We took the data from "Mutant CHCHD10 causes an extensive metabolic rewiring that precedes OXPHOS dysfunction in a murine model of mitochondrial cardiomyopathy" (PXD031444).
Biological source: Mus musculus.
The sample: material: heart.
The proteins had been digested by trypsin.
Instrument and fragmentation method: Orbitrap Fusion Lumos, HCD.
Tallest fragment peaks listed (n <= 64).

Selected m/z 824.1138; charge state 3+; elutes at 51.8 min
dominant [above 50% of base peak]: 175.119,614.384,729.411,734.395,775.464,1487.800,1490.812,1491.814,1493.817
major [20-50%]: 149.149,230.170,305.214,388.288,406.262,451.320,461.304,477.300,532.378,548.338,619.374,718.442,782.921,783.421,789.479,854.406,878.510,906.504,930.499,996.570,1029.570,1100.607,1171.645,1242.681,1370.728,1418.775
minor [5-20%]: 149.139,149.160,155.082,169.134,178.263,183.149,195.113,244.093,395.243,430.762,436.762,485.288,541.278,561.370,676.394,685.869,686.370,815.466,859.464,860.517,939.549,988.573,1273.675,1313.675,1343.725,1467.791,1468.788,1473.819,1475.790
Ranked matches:
1. VK[TMTpro]QDMPPPGGYGPIDYK[TMTpro] (confidence 0.99)
PTMs: a TMTpro tag on K2 and a TMTpro tag on K17
Molecular formula: C101[13C]14H178N22[15N]4O31S
Mass error: -1.1 ppm
Intensity explained: 38%
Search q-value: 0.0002
Protein: NADH dehydrogenase [ubiquinone] 1 alpha subcomplex subunit 13 (Ndufa13, Q9ERS2)
Position in protein: 6-22
Protein's organism: Mus musculus
Observed mass: 2469.320 Da
Stretches of unproven order: V1-K2, Q3-D4, G9-Y11, P13-I14
Peak labels:
| m/z | ion |
|---|---|
| 305.214 | whole tag |
| 451.320 | y1 |
| 532.378 | b2 |
| 614.384 | y2 |
| 676.394 | internal K[TMTpro]QD |
| 685.869 | y10^2 |
| 686.370 | y10^2 iso1 |
| 729.411 | y3 |
| 734.395 | y11^2 |
| 775.464 | b4 |
| 782.921 | y12^2 |
| 783.421 | y12^2 iso1 |
| 878.510 | a5 |
| 906.504 | b5 |
| 939.549 | y5 |
| 996.570 | y6 |
| 1100.607 | b7 |
| 1273.675 | y9 |
| 1370.728 | y10 |
| 1467.791 | y11 |
| 1468.788 | y11 iso1 |